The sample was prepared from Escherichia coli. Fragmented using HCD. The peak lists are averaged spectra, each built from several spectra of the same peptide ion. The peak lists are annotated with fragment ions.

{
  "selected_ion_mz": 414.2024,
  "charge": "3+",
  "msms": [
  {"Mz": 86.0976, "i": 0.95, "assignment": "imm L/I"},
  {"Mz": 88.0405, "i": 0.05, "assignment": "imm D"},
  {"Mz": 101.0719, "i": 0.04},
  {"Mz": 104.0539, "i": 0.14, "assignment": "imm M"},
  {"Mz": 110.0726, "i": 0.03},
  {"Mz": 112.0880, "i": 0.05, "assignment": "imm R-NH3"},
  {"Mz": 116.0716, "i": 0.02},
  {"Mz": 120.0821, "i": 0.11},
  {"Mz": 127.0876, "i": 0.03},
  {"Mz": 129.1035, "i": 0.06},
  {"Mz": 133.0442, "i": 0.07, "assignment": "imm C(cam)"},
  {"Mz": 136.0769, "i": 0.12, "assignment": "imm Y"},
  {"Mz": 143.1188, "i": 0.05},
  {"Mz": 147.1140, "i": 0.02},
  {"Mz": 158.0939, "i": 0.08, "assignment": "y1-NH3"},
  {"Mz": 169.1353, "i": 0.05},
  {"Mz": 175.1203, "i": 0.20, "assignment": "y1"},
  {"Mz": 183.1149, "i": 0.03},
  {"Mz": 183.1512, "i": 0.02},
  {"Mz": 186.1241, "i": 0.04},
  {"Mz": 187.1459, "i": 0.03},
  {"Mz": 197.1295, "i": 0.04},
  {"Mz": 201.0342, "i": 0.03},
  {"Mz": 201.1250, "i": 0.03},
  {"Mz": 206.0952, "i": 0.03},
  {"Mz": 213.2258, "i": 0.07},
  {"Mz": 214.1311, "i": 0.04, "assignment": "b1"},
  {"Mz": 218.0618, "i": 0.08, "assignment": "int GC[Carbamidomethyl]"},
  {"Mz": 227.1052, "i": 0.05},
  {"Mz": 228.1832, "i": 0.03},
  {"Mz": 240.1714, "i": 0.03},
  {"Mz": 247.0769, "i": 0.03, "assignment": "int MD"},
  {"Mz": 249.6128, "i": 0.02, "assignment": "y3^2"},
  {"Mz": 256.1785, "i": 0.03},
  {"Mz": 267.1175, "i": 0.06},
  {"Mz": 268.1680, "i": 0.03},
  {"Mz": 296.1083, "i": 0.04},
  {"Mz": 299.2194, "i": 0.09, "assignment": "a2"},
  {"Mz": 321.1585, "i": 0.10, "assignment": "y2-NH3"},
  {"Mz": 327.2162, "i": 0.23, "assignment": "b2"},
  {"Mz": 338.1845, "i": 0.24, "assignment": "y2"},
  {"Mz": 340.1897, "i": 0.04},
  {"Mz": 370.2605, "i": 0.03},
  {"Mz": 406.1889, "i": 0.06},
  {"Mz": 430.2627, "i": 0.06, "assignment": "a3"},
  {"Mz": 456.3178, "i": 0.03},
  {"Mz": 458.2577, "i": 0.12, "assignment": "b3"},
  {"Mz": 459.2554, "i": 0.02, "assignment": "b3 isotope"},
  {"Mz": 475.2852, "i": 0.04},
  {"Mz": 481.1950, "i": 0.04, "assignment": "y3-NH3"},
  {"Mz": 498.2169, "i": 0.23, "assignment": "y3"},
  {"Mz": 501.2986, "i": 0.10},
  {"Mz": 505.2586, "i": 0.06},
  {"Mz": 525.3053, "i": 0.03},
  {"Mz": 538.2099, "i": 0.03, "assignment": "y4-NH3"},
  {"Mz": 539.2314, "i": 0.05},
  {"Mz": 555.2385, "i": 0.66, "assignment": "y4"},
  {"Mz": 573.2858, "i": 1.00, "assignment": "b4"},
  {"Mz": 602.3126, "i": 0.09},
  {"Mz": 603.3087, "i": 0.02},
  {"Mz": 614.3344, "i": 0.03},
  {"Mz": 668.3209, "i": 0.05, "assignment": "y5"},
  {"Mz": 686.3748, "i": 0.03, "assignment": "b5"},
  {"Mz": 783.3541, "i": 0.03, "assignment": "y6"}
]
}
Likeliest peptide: [Carbamidomethyl]-RLMDLGC[Carbamidomethyl]YR 98%
Modifications: carbamidomethylation on the N-terminus and carbamidomethylation on C7
Calculated mass: 1239.5852 Da
Backbone bonds with an ion: 8 of 8
Protein: Small ribosomal subunit protein uS13 (rpsM, P0A7S9)
Stretches of unproven order: none